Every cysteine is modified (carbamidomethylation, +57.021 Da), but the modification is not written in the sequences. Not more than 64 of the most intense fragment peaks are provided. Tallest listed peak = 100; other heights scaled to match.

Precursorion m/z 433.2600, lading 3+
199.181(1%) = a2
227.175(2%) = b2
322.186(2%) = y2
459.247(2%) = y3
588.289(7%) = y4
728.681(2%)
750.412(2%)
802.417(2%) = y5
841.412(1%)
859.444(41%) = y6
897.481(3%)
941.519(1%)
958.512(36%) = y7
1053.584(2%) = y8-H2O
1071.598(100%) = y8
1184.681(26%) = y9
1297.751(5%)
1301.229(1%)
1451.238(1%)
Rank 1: LLLVGK[hydroxyisobutyryl]EHFR, fairly high
Modifications: hydroxyisobutyrylation on K6
Formula: C61H100N16O15
Monoisotopic mass: 1296.7554 Da
Precursor mass error: +2.1 ppm
Explained intensity: 93%
From protein: Metalloendopeptidase OMA1, mitochondrial (Oma1, Q9D8H7)
Protein positions: 221-230
Taxon: Mus musculus
Precursor neutral mass: 1296.758 Da

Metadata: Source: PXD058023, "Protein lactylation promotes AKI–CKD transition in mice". The sample was taken from Mus musculus. Sample details: material: kidney. The digesting enzyme was trypsin. The mass spectrometer used for acquisition was timsTOF Pro. These are deconvoluted peaks, so an ion of higher charge, the precursor included, can appear at its 1+ m/z.